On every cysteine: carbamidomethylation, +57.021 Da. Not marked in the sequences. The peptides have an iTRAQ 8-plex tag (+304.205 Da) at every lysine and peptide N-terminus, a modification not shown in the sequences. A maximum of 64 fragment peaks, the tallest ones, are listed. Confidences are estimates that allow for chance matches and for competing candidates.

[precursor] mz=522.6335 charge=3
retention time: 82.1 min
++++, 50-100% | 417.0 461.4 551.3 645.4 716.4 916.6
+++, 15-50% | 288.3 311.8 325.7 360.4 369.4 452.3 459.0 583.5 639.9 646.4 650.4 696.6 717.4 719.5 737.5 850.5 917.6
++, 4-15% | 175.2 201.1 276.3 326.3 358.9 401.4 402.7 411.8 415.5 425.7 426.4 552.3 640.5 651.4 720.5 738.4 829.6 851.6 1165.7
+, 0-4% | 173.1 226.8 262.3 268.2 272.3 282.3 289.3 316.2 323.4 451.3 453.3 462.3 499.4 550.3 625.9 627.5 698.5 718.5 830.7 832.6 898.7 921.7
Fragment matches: {"175.2": "y1", "201.1": "y3 2+", "276.3": "b2 2+", "288.3": "y2", "325.7": "b3 2+", "358.9": "y6 2+", "369.4": "b4 2+", "401.4": "y3", "415.5": "y7 2+", "417.0": "b5-H2O 2+", "425.7": "b5 2+", "452.3": "b1", "453.3": "b1 M+1", "459.0": "y8 2+", "461.4": "b6 2+", "551.3": "b2", "552.3": "b2 M+1", "583.5": "b8 2+", "627.5": "y5-H2O", "639.9": "b9 2+", "645.4": "y5", "646.4": "y5 M+1", "650.4": "b3", "651.4": "b3 M+1", "696.6": "b10 2+", "698.5": "y6-H2O", "716.4": "y6", "717.4": "y6 M+1", "719.5": "b4-H2O", "720.5": "b4-H2O M+1", "737.5": "b4", "738.4": "b4 M+1", "829.6": "y7", "830.7": "y7 M+1", "832.6": "b5-H2O", "850.5": "b5", "851.6": "b5 M+1", "916.6": "y8", "917.6": "y8 M+1", "921.7": "b6", "1165.7": "b8"}
Possible peptides:
1) M(+15.99)VVSIAEDLLR (prob. 0.99)
Modifications: oxidation on M1
Chemical formula: C61[13C]7H120N17[15N]O21S
Intensity explained: 87%
Cleavages seen: 9 of 10
Precursor neutral mass: 1564.879 Da

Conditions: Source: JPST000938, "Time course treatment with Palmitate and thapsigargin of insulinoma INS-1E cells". Taxon: Rattus rattus. Proteolysis was carried out with trypsin. The instrument was LTQ Orbitrap Velos, and the fragmentation method was CID. Fragment m/z values are accurate only to about 0.5.